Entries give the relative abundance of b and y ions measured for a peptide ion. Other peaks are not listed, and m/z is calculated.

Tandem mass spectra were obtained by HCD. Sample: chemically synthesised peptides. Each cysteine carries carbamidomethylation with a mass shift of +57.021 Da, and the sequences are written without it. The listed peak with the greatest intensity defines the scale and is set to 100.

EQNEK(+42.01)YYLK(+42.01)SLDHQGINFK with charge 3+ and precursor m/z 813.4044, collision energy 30
147.113;16.0 y1,
258.108;22.0 b2,
294.181;24.0 y2,
408.224;23.0 y3,
422.227;2.0 y7²⁺,
479.741;3.0 y8²⁺,
501.194;3.0 b4,
521.308;2.0 y4,
536.283;4.0 y9²⁺,
578.330;23.0 y5,
579.799;27.0 y10²⁺,
664.852;51.0 y11²⁺,
671.299;2.0 b5,
706.388;15.0 y6,
721.394;49.0 y12²⁺,
802.925;94.0 y13²⁺,
843.447;27.0 y7,
884.457;100.0 y14²⁺,
958.474;21.0 y8,
969.510;51.0 y15²⁺,
1034.031;16.0 y16²⁺,
1071.558;15.0 y9,
1091.052;36.0 y17²⁺,
1158.590;52.0 y10,
1328.696;23.0 y11,
1441.780;14.0 y12,
1604.843;7.0 y13

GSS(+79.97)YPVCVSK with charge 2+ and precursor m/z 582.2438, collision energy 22
145.061;3.0 b2,
147.113;3.0 y1,
234.145;13.0 y2,
312.059;10.0 b3,
333.213;4.0 y3,
345.186;24.0 y6²⁺,
426.718;4.0 y7²⁺,
475.122;2.0 b4,
493.244;11.0 y4,
510.217;1.0 y8²⁺,
553.733;1.0 y9²⁺,
592.312;5.0 y5,
671.244;1.0 b6,
689.365;100.0 y6,
852.428;13.0 y7,
1019.427;4.0 y8

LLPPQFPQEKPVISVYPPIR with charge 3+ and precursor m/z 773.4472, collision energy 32
175.119;10.5 y1,
227.175;26.3 b2,
241.658;7.9 y4²⁺,
385.256;2.6 y3,
482.309;76.3 y4,
570.842;26.3 y10²⁺,
634.890;5.3 y11²⁺,
645.372;71.0 y5,
744.440;31.6 y6,
811.967;28.9 y14²⁺,
831.472;100.0 y7,
885.501;15.8 y15²⁺,
944.556;65.8 y8,
949.530;5.3 y16²⁺,
998.057;36.8 y17²⁺,
1043.625;7.9 y9,
1046.583;78.9 y18²⁺,
1140.678;57.9 y10

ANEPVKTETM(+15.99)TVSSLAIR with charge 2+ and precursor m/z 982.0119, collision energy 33
175.119;48.2 y1,
186.087;48.2 b2,
315.130;34.1 b3,
359.240;10.6 y3,
412.183;14.1 b4,
472.324;9.4 y4,
511.251;24.7 b5,
559.356;10.6 y5,
646.388;38.8 y6,
726.890;40.0 y13²⁺,
740.394;12.9 b7,
745.457;28.2 y7,
824.951;100.0 y15²⁺,
846.504;29.4 y8,
869.436;8.2 b8,
889.472;11.8 y16²⁺,
993.540;12.9 y9,
1094.587;21.2 y10,
1223.630;32.9 y11,
1324.678;75.3 y12,
1452.773;12.9 y13

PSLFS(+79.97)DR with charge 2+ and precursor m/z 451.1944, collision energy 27
175.119;49.0 y1,
185.092;100.0 b2,
290.146;29.0 y2,
298.176;19.0 b3,
445.245;6.0 b4,
457.144;9.0 y3,
604.213;10.0 y4,
717.297;30.0 y5,
804.329;59.0 y6

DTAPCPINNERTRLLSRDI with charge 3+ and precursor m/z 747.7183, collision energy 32
132.102;11.1 y1,
217.082;100.0 b2,
487.293;11.1 y8²⁺,
565.344;22.2 y9²⁺,
716.430;22.2 y6,
848.976;44.4 y14²⁺,
928.992;11.1 y15²⁺,
977.518;77.8 y16²⁺

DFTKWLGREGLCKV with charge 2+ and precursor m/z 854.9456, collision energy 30
246.181;38.9 y2,
263.103;44.4 b2,
364.150;27.8 b3,
406.212;27.8 y3,
492.245;11.1 b4,
576.317;16.7 y5,
609.327;5.6 y10²⁺,
673.374;38.9 y11²⁺,
678.325;33.3 b5,
723.898;38.9 y12²⁺,
732.359;16.7 b12²⁺,
791.409;22.2 b6,
796.406;94.4 b13²⁺,
797.432;55.6 y13²⁺,
861.461;11.1 y7,
918.483;88.9 y8,
1031.567;77.8 y9,
1133.574;5.6 b9,
1217.646;100.0 y10,
1303.679;16.7 b11,
1345.741;11.1 y11

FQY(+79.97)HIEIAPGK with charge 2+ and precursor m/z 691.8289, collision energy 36
147.113;18.0 y1,
204.134;32.0 y2,
276.134;12.0 b2,
301.187;100.0 y3,
372.224;20.0 y4,
432.751;1.0 y8²⁺,
449.678;5.0 b6²⁺,
485.308;3.0 y5,
519.164;14.0 b3,
554.265;2.0 y9²⁺,
614.351;5.0 y6,
656.223;23.0 b4,
727.435;4.0 y7,
769.307;18.0 b5,
898.349;36.0 b6,
1011.434;13.0 b7,
1082.471;12.0 b8,
1107.523;4.0 y9